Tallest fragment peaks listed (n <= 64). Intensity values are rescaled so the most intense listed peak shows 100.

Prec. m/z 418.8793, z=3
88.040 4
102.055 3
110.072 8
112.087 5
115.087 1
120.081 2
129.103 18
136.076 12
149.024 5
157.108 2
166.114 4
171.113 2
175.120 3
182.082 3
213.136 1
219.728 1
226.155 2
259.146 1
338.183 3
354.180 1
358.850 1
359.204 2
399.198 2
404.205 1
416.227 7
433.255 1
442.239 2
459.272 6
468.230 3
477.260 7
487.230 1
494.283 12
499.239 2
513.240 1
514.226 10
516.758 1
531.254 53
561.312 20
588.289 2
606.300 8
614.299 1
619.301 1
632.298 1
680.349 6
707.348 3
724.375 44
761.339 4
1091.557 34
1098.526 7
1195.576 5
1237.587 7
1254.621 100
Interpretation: RTTGDTERRY - 99%
Mods: none
Elemental formula: C50H83N19O19
Mass error: +3.8 ppm
Share of listed intensity explained: 67%
Bond coverage: 9 of 9
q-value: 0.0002
From protein: RING finger protein unkempt homolog (UNK, Q9C0B0)
Residues: 111-120
Fragment matches: p+ 1254.621 | b5+ 531.254 | y5+ 724.375 | imm(Y) 136.076 | y3+ 494.283 | b5-NH3+ 514.226 | y4-NH3+ 606.300 | y3-NH3+ 477.260 | b4+ 416.227 | y9+ 1098.526 | imm(R-NH3) 112.087 | imm(D) 88.040 | b7+ 761.339 | imm(E) 102.055 | y2+ 338.183 | y5-NH3+ 707.348 | y1+ 182.082 | b4-NH3+ 399.198 | y8++ 499.239 | b3+ 359.204 | b6+ 632.298 | y5-NH3++ 354.180 | b5-H2O+ 513.240

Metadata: Sample from Homo sapiens. Sample conditions: extract: MHC class I immunoprecipitated peptides. The peptides under study were measured in the absence of a protease digestion step. Spectra from orbitrap.